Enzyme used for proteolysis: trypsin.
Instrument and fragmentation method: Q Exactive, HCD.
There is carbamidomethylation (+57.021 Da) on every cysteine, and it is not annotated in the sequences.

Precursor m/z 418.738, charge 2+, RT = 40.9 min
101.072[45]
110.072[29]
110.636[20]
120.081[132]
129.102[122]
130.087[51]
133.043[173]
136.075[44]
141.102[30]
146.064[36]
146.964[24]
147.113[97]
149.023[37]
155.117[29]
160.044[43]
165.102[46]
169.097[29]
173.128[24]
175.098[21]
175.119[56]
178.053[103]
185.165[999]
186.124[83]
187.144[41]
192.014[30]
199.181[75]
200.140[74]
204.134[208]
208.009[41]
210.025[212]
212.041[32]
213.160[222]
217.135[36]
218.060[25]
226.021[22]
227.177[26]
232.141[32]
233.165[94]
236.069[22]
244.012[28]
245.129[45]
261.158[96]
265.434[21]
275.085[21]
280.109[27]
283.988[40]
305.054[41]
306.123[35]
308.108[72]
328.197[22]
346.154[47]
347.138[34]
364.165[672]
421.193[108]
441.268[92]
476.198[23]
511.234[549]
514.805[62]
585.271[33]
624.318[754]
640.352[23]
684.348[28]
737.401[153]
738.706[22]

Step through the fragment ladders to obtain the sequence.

The precursor at m/z 418.738, charge 2+, has a neutral mass of 835.461 Da.

y series, C-terminal residue first, counted from water plus a proton (19.018):
y1 147.113: +128.095 = K
y2 204.134: +57.021 = G
y3 364.165: +160.031 = C(+57.02)
y4 511.234: +147.069 = F
y5 624.318: +113.084 = L/I
y6 737.401: +113.083 = L/I
Subtract the last y ion from the whole peptide (MH+): 99.07 = V

Peptide: VIIFCGK | calculated mass: 835.463 Da. Telling L from I takes more than these masses.

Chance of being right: 0.99
Labelled peaks: y1 at 147.113, y2 at 204.134, y3 at 364.165, y4 at 511.234, y5 at 624.318, y6 at 737.401, b2 at 213.160, y1-H2O at 129.102, y1-NH3 at 130.087, y2-H2O at 186.124, y3-H2O at 346.154, y3-NH3 at 347.138, a2 at 185.165, int. II-CO at 199.181, int. CG at 218.060, int. II at 227.177, int. IF-CO at 233.165, int. IF at 261.158, int. FC at 308.108, int. IFC at 421.193, imm(F) at 120.081, imm(C(cam)) at 133.043